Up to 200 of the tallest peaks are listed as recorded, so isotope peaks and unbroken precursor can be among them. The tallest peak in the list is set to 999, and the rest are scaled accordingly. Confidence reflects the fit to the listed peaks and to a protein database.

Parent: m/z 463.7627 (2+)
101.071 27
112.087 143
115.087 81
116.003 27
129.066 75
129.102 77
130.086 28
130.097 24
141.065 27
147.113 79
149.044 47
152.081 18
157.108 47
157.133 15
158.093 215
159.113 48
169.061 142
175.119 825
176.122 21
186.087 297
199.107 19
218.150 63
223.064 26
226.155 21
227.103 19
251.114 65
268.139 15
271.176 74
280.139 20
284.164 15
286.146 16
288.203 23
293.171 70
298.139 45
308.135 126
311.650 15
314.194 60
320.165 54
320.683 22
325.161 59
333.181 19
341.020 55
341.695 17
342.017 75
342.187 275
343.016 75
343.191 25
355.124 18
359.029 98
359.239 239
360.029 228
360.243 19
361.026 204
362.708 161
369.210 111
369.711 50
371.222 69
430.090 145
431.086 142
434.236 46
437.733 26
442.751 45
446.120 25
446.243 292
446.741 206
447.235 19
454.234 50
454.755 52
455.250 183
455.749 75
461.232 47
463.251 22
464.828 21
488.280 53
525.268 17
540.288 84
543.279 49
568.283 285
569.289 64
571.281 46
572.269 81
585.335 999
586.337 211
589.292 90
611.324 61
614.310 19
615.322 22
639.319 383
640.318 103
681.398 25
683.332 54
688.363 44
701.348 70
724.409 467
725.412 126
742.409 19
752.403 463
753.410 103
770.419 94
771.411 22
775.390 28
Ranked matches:
* GQRPEAIR, 99%
Calculated mass: 925.5094 Da
Error: +1.6 ppm
Bonds covered: 6 of 7
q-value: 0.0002
Source protein: EH domain-containing protein 2 (Ehd2, Q8BH64)
Position in protein: 12-19
Protein's organism: Mus musculus
Measured neutral mass: 925.511 Da
Marked peaks:
| m/z | ion |
|---|---|
| 585.335 | y5 |
| 175.119 | y1 |
| 724.409 | y6-NH3 |
| 752.403 | b7 |
| 639.319 | b6 |
| 186.087 | b2 |
| 568.283 | b5 |
| 342.187 | b3 |
| 359.239 | y3 |
| 158.093 | a2 |
| 586.337 | y5 isotope |
| 455.250 | precursor-NH3++ |
| 362.708 | y6-NH3++ |
| 112.087 | immonium R-NH3 |
| 169.061 | b2-NH3 |
| 725.412 | y6-NH3 isotope |
| 753.410 | b7 isotope |
| 640.318 | b6 isotope |
| 540.288 | a5 |
| 455.749 | precursor-NH3++ isotope |
| 271.176 | y2-NH3 |
| 293.171 | y5++ |
| 371.222 | y6++ |
| 569.289 | b5 isotope |
| 611.324 | a6 |
| 314.194 | a3 |
| 325.161 | b3-NH3 |
| 320.165 | b6++ |
| 488.280 | y4 |
| 454.755 | precursor-H2O++ |
| 157.108 | y1-H2O |
| 298.139 | int. PEA |
| 101.071 | immonium Q |
| 343.191 | b3 isotope |
| 288.203 | y2 |
| 176.122 | y1 isotope |
| 199.107 | int. PE-CO |
| 360.243 | y3 isotope |
| 227.103 | int. PE |
| 311.650 | b6-NH3++ |
| 284.164 | y5-H2O++ |

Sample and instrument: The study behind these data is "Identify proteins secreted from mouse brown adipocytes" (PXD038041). The material is from Mus musculus. Conditions of this sample: strain: immortalized brown preadipocytes; material: conditioned medium of differentiated brown adipocytes; medium: serum-free medium, 24 h; extract: 3-kDa concentrated secreted proteins, in-gel tryptic digest. The protease here was trypsin. Which instrument? Q Exactive.